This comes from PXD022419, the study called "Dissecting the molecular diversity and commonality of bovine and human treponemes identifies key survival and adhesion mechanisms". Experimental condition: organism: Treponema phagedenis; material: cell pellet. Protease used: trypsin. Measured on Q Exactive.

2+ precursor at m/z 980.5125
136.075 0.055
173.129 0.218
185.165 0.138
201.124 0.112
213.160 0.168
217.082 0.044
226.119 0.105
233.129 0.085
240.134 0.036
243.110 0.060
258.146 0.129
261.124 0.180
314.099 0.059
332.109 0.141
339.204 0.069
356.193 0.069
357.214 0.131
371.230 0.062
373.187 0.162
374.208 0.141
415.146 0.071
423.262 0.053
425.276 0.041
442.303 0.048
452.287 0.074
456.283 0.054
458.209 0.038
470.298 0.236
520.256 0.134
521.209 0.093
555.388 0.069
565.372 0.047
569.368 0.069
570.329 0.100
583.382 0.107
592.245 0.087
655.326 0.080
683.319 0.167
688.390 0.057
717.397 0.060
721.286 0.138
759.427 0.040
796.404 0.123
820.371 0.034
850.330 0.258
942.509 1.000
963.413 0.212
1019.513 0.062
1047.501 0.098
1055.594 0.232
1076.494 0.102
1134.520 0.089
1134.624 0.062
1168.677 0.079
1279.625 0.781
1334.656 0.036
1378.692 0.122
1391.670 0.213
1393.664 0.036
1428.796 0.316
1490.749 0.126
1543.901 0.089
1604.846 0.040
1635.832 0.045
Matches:
  TVDDTPYLIPQFFYIK | 99%
Chemical formula: C96H138N18O26
Theoretical neutral mass: 1959.0030 Da
Explained intensity: 41%
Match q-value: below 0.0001
Source protein: Sugar ABC transporter substrate-binding protein (FUT82_05780, A0AAE6M7A2)
Protein positions: 134-149
Precursor neutral mass: 1959.010 Da
Residues the ladder does not order: T1-V2, D3-T5, P6-Y7, P10-Q11, Y14-K16
Annotation: y(7) (942.509); y(11) (1428.796); y(8) (1055.594); a(2) (173.129); internal-PQFFY (683.319); internal-PQF (373.187); internal-PYL (374.208); internal-DDT (332.109); internal-PQFF (520.256); internal-PQFFYI (796.404); b(2) (201.124); y(4) (570.329); y(9) (1168.677); internal-LIPQ (452.287); internal-IPQ (339.204); y(5) (717.397); internal-DDT-H2O (314.099); imm. Y (136.075); y(3) (423.262); internal-FFY (458.209)